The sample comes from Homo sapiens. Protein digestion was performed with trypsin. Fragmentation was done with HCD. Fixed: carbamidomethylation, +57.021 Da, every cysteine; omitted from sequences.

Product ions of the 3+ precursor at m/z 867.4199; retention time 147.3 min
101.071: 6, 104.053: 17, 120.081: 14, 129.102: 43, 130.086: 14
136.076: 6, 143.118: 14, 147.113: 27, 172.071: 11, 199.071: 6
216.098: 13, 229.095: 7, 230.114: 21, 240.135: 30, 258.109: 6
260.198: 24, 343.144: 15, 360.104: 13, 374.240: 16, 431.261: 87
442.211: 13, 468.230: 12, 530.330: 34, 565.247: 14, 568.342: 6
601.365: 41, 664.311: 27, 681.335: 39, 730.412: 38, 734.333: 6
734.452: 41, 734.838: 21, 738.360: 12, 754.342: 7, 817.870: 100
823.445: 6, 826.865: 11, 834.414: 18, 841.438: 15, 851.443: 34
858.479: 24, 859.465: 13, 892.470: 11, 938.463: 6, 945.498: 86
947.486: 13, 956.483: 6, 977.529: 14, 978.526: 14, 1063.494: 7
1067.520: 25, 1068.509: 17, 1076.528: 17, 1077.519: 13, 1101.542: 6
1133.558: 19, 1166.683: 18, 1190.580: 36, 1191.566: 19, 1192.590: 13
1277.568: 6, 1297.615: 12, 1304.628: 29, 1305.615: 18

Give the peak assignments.
y1 +K = 147.113; y2 +I = 260.198; y3 +N = 374.240; y4 +G = 431.261; y5 +V = 530.330; y6 +A = 601.365; y7 +E = 730.412; y8 +Q = 858.479; y9 +S = 945.498; y10 +M = 1076.528; y11 +G = 1133.558; y12 +G = 1190.580; y13 +N = 1304.628; b2 +[Gln->pyro-Glu]-QK = 240.135; b4 +PM = 468.230; b6 +NV = 681.335; b7 +G = 738.360; b8 +L = 851.443; b9 +S = 938.463; b10 +E = 1067.520; y1-18 = 129.102; y1-17 = 130.086; y8-17 = 841.438; b5-17 = 565.247; b6-17 = 664.311; b8-17 = 834.414; b15-17(2+) = 754.342; a8 = 823.445; internal-NG = 172.071; internal-SQ = 216.098; internal-NGG = 229.095; internal-TQ = 230.114; internal-QE = 258.109; internal-PMN = 343.144; internal-PMNV = 442.211; Q immonium = 101.071; M immonium = 104.053

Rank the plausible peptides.
[Gln->pyro-Glu]-QKPMNVGLSETQNGGMSQEAVGNIK (99%)